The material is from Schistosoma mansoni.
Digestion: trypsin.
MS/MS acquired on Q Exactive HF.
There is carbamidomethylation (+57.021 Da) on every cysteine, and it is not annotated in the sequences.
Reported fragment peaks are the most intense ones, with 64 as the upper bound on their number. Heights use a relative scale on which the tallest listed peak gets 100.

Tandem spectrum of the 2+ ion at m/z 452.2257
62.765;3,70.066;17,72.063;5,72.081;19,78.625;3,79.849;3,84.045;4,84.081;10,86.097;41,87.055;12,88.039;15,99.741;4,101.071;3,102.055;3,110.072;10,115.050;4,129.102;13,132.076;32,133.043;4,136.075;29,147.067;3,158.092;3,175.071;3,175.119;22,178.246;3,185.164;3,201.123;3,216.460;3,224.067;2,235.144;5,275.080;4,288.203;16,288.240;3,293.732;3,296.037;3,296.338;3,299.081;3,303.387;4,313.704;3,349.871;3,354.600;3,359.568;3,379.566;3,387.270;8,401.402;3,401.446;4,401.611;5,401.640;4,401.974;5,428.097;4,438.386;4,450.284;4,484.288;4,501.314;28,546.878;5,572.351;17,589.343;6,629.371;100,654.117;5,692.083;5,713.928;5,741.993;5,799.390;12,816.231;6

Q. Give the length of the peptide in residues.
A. Length: 8 residues.

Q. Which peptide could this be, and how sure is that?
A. NCGANVLR
Estimated confidence: 99%
Could also be: none

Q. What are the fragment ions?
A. y6 = 629.371 | imm(L/I) = 86.097 | y4 = 501.314 | y1 = 175.119 | imm(V) = 72.081 | y5 = 572.351 | y2 = 288.203 | a1 = 87.055 | y3 = 387.270 | y4-NH3 = 484.288 | imm(C(cam)) = 133.043 | b2 = 275.080 | y1-NH3 = 158.092